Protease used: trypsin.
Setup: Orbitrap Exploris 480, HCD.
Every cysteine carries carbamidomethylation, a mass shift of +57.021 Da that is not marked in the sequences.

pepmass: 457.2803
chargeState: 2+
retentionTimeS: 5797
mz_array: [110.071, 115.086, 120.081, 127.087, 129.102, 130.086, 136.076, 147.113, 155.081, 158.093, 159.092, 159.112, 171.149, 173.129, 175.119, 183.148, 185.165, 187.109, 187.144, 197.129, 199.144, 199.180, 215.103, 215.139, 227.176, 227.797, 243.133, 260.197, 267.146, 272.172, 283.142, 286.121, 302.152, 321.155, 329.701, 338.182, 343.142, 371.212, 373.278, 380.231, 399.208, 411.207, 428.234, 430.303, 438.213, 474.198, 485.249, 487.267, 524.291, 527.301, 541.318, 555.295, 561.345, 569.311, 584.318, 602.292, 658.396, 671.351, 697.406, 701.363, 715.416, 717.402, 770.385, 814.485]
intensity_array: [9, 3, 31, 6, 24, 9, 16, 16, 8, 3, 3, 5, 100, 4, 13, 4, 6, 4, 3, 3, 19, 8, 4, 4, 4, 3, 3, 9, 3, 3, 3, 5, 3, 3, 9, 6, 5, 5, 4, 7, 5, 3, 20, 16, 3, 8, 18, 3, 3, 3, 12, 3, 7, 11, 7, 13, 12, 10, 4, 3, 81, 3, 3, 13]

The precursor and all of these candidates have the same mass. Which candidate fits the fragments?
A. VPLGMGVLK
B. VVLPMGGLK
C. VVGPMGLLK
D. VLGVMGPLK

C
b and y ions with a match: 5 for A, 5 for B, 10 for C and 3 for D.

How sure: firm
Fragment ions:
- internal GP-CO, 127.087
- y1-H2O, 129.102
- y1-NH3, 130.086
- y1, 147.113
- internal GP, 155.081
- a2, 171.149
- b2, 199.144
- internal LL-CO, 199.180
- internal LL, 227.176
- y2, 260.197
- internal GPM, 286.121
- internal MGL, 302.152
- y6^2, 329.701
- internal GPMG, 343.142
- y3, 373.278
- internal PMGL, 399.208
- y4, 430.303
- y5, 561.345
- y6, 658.396
- y7, 715.416
- y8, 814.485
Apparently also in the isolation window: KPGGFDVSVFYR (3+, m/z 457.91): y1 175.119, y2 338.182, y3 485.249, b5 487.267, y4 584.318, b6 602.292, y5 671.351, b7 701.363